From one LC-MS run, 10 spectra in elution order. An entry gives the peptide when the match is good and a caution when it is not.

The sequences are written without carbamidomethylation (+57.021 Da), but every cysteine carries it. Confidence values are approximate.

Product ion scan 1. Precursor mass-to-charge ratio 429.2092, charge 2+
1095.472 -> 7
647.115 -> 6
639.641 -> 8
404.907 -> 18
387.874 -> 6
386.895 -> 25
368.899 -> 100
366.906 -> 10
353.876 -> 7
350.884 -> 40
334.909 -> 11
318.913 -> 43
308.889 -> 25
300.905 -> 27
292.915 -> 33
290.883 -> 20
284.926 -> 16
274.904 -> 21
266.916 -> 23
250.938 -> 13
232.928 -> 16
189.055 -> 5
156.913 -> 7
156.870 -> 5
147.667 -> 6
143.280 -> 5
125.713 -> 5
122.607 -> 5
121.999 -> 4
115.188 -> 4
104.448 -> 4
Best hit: unassigned

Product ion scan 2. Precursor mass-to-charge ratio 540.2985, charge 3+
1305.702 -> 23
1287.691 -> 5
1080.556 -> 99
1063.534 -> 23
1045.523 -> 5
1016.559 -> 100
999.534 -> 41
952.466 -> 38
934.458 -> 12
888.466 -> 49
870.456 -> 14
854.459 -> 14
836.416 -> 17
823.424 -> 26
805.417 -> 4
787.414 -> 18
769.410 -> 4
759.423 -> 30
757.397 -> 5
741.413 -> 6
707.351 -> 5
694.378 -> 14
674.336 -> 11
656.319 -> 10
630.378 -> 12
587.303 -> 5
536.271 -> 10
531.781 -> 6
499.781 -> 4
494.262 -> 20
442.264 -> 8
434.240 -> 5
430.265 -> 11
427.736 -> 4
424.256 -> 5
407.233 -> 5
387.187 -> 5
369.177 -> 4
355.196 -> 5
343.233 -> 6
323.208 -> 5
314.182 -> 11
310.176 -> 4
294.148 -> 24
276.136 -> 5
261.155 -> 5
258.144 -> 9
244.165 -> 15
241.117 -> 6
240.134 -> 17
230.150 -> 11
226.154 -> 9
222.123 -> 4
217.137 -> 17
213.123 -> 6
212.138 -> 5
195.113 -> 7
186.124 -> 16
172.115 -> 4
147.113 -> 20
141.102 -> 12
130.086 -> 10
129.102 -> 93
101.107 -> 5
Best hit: no reliable match

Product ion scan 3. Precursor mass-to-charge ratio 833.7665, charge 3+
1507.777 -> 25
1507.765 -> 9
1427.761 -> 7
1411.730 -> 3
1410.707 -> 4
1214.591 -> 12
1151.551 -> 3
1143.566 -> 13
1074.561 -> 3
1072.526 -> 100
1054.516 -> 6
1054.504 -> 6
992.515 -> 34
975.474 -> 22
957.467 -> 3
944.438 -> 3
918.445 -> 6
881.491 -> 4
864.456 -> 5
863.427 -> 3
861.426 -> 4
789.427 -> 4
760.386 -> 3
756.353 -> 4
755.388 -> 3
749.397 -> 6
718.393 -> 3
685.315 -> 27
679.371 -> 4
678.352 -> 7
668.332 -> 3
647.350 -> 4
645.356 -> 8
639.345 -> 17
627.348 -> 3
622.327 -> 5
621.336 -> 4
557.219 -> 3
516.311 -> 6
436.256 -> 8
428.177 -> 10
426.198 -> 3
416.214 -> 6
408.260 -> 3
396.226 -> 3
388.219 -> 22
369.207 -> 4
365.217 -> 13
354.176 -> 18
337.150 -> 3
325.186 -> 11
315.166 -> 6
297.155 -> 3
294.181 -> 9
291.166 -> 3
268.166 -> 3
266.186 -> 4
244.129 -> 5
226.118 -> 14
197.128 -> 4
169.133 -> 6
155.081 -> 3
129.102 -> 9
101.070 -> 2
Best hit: none found

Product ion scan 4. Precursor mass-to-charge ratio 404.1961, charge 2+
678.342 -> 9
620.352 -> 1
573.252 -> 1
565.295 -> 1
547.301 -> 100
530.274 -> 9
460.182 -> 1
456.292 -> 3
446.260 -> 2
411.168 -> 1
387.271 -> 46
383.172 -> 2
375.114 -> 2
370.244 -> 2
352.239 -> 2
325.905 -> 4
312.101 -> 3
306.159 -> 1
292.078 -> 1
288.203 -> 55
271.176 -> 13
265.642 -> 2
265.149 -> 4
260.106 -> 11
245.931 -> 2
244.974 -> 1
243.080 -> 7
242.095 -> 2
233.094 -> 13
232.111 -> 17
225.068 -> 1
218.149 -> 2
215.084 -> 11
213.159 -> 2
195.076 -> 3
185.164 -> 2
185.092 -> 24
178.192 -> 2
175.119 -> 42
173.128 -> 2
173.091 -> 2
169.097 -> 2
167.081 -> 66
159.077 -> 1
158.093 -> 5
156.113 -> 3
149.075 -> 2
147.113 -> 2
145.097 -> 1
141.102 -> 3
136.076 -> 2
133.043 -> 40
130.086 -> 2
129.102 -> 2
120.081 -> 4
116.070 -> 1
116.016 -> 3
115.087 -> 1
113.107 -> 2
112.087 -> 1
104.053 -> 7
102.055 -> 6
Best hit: no confident match

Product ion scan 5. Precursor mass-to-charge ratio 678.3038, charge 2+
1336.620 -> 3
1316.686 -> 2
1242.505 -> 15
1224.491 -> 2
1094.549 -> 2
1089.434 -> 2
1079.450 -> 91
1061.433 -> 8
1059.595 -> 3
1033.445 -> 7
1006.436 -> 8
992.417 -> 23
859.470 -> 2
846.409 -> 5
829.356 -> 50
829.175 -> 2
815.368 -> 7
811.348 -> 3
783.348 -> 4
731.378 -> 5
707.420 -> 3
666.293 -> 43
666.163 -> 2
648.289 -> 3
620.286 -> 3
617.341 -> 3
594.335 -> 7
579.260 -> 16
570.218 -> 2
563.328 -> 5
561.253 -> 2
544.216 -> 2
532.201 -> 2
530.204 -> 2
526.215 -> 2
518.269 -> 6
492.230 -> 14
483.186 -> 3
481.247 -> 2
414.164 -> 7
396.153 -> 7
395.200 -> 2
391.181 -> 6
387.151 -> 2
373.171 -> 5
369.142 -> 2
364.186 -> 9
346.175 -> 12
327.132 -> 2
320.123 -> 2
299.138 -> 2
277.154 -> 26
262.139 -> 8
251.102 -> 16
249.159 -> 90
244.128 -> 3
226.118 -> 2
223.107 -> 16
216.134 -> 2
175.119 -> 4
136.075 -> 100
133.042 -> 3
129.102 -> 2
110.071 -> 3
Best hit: none found

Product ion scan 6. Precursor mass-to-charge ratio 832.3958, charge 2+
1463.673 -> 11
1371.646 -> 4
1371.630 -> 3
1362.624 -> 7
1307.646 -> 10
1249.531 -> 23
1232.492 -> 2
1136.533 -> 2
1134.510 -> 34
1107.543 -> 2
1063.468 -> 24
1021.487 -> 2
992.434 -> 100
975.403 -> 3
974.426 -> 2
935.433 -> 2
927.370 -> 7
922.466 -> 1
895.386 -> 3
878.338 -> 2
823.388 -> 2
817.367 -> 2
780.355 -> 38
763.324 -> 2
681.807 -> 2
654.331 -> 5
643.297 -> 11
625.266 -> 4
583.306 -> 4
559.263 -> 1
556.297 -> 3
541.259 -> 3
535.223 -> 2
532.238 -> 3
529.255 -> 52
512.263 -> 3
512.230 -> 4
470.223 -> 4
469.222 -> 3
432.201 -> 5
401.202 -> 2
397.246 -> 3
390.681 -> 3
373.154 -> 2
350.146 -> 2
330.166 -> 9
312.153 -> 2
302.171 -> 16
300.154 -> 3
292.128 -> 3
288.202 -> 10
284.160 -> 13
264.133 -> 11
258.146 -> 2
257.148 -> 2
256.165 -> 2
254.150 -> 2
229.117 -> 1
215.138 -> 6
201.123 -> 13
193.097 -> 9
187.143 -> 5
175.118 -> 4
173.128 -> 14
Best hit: SLTLDAAPDHNPPCR [99%]
Labelled peaks: 173.128: a2 | 175.118: y1 | 187.143: int LT-CO | 201.123: b2 | 215.138: int LT | 229.117: int LD | 284.160: b3-H2O | 300.154: int LDA | 302.171: b3 | 312.153: int TLD-H2O | 330.166: int TLD | 350.146: int PDH | 397.246: b4-H2O | 401.202: int TLDA | 432.201: y3 | 512.230: y4-NH3 | 512.263: b5-H2O | 529.255: y4 | 532.238: y9++ | 559.263: b11-H2O++ | 583.306: b6-H2O | 625.266: y11++ | 643.297: y5 | 681.807: y12++ | 763.324: y6-NH3 | 780.355: y6 | 823.388: prec-H2O++ | 895.386: y7 | 974.426: y8-H2O | 975.403: y8-NH3 | 992.434: y8 | 1021.487: b10 | 1063.468: y9 | 1134.510: y10 | 1232.492: y11-NH3 | 1249.531: y11 | 1362.624: y12 | 1463.673: y13

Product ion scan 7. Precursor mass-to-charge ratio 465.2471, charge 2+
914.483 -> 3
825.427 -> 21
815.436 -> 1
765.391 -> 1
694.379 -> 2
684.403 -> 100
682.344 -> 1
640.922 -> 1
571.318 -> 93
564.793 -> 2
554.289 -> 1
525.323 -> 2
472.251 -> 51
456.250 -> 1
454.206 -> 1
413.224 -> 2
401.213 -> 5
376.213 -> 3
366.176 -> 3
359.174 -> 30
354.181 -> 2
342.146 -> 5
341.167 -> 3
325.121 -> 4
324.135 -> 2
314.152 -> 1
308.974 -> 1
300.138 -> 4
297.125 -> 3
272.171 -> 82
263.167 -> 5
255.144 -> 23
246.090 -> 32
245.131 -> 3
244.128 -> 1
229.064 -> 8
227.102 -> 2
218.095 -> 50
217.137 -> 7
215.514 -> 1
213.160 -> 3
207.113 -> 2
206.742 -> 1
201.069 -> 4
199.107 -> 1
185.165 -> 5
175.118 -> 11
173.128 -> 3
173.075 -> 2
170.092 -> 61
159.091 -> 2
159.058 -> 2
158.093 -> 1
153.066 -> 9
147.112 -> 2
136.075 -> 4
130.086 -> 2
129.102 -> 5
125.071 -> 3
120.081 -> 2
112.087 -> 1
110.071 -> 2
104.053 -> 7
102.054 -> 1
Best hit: unassigned

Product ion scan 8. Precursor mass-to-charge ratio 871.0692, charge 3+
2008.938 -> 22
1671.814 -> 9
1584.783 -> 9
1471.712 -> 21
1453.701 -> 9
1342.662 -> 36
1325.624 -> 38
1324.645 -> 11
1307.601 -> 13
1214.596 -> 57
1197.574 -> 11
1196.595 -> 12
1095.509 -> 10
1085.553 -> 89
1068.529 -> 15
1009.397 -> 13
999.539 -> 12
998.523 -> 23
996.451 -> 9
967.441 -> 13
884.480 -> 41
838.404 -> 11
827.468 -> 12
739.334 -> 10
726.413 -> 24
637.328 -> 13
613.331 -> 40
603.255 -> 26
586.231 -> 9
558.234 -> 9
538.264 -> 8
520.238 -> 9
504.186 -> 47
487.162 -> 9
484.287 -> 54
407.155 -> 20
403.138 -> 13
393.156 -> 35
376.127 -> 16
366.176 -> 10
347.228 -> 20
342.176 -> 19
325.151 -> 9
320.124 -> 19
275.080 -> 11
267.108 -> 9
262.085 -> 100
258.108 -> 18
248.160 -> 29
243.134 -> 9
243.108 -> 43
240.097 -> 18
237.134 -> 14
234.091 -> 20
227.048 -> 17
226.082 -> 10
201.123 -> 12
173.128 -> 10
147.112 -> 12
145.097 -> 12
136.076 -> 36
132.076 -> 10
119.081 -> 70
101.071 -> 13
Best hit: unassigned

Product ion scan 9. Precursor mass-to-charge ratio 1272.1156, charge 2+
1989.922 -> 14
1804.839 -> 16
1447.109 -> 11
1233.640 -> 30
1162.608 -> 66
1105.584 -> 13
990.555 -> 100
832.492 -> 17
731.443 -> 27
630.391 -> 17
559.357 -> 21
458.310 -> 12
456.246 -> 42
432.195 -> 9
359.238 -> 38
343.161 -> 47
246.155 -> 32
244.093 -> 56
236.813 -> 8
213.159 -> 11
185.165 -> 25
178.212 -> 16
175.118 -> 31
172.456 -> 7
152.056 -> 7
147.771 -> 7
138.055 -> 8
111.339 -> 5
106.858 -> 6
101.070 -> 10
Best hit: no confident match

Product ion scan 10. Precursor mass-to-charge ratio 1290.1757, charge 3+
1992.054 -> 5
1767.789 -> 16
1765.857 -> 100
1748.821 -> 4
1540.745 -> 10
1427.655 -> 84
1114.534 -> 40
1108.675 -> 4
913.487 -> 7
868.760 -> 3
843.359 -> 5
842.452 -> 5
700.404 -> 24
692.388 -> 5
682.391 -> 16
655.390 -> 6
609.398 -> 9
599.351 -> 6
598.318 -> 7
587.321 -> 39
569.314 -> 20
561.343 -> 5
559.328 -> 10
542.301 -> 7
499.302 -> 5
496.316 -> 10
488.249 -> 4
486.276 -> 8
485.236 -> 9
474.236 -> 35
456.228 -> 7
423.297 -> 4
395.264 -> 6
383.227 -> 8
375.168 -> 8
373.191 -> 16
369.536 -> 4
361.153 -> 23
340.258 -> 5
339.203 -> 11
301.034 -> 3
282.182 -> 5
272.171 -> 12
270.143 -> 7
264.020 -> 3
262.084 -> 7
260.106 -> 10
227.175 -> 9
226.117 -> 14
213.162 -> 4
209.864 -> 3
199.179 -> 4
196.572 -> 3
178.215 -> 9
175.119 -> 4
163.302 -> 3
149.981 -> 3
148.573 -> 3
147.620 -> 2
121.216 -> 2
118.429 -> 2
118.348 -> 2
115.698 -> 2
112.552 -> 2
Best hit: no confident match

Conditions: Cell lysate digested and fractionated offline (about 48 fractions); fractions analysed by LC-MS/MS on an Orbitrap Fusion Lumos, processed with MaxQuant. Proteolysis: trypsin. Acquisition instrument: Orbitrap Fusion Lumos.